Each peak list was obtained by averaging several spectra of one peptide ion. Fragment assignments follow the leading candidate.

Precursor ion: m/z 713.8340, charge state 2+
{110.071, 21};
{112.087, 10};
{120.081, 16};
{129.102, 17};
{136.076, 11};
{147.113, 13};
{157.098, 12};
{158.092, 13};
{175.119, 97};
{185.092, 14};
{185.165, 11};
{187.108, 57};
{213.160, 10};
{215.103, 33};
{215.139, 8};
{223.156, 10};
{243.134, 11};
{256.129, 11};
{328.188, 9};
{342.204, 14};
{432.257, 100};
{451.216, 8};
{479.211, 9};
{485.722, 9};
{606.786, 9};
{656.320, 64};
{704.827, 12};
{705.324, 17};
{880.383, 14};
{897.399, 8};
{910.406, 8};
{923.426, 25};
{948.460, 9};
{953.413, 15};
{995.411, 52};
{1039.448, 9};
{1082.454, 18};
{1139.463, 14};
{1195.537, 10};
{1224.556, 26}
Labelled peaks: 112.087 [imm(R-NH3)]; 158.092 [y1-NH3]; 175.119 [y1]; 185.165 [int VL-CO]; 187.108 [a2]; 213.160 [int VL]; 215.103 [b2]; 328.188 [b3]; 432.257 [y4]; 451.216 [a4]; 479.211 [b4]; 606.786 [y11^2+]; 656.320 [y12^2+]; 704.827 [prec-H2O^2+]; 705.324 [prec-NH3^2+]; 880.383 [b8]; 948.460 [y9]; 995.411 [b9]; 1082.454 [b10]; 1139.463 [b11]; 1195.537 [y11-NH3]
Assignment: DVLEAMQADSGIR plus a sodium ion in place of a proton (+21.982 Da), site not determined [0.99]
Protein: Glycerol kinase (glpK, P0A6F3); Protein positions: 391-403

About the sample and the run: The sample material stems from Escherichia coli. Spectra were acquired by HCD fragmentation.